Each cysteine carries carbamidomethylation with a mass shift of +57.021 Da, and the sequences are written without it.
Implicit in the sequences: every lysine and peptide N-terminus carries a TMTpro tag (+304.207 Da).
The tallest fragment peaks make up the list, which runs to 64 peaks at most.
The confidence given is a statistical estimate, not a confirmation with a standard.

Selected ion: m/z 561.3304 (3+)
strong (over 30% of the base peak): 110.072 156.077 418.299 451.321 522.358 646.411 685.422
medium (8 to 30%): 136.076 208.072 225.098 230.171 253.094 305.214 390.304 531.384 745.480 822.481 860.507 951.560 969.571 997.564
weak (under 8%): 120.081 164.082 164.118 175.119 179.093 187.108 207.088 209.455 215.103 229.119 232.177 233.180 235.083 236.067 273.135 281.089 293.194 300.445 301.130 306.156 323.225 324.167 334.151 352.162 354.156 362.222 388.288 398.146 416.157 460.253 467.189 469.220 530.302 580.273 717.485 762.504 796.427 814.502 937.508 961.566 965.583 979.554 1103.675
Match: LIDVN(deam)HYAK
Confidence: high, 99%
Modifications: deamidation on N5; Molecular formula: C65[13C]14H126N14[15N]4O21; Precursor error: -0.1 ppm; Share of listed intensity explained: 77%; Bonds covered: 8 of 8; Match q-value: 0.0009; From protein: Spectrin alpha chain, non-erythrocytic 1 (SPTAN1, Q13813); Species: Homo sapiens; Measured neutral mass: 1680.969 Da; Residues the ladder does not order: none
Matched peaks: 451.321 -> y1; 522.358 -> y2; 685.422 -> y3; 822.481 -> y4; 937.508 -> y5; 418.299 -> b1; 531.384 -> b2; 646.411 -> b3; 745.480 -> b4; 860.507 -> b5; 997.564 -> b6; 979.554 -> b6-H2O; 390.304 -> a1; 717.485 -> a4; 969.571 -> a6; 187.108 -> internal DV-CO; 215.103 -> internal DV; 225.098 -> internal N(deam)H-CO; 229.119 -> internal ID; 253.094 -> internal N(deam)H; 273.135 -> internal HY-CO; 301.130 -> internal HY; 352.162 -> internal VN(deam)H; 416.157 -> internal N(deam)HY; 467.189 -> internal DVN(deam)H; 110.072 -> Imm-H; 136.076 -> Imm-Y; 305.214 -> cleaved tag

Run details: Taxon: Homo sapiens. Digestion was done with trypsin. The measurements were made on Q Exactive HF-X. Multiply charged fragments may be listed at their singly charged m/z, since the data were charge-deconvoluted.